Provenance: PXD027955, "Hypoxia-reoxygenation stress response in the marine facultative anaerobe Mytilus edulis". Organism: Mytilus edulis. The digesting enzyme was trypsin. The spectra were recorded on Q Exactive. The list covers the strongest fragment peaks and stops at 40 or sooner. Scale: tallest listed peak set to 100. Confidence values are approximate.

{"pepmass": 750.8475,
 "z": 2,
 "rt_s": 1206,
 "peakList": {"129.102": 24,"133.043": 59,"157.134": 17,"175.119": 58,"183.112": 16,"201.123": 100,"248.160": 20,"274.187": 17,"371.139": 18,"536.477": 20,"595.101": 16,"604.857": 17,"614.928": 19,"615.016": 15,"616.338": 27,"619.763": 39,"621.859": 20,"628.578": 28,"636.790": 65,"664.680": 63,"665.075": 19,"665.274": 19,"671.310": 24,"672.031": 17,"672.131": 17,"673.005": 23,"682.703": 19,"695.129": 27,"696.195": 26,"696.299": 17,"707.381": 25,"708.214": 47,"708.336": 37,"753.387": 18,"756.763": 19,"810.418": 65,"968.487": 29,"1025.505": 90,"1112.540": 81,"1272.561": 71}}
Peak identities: y1+ +R at 175.119, y2+ +V at 274.187, y5+ +NEV at 616.338, y6+ +H at 753.387, y7+ +G at 810.418, y9+ +GT at 968.487, y10+ +G at 1025.505, y11+ +S at 1112.540, y12+ +C[Carbamidomethyl] at 1272.561, y12++ at 636.790, b3-H2O+ at 371.139, a2+ at 201.123, imm(C(cam)) at 133.043
Possible identities:
1. EVC[Carbamidomethyl]SGGTGHNEVVR [0.99]
Elemental formula: C59H97N21O23S | Mass error: +1.2 ppm | Explained intensity: 52% | Bond coverage: 9 of 13 | Neutral mass: 1499.680 Da | Residues whose order the peaks leave open: E1-V2, G6-T7, N10-V12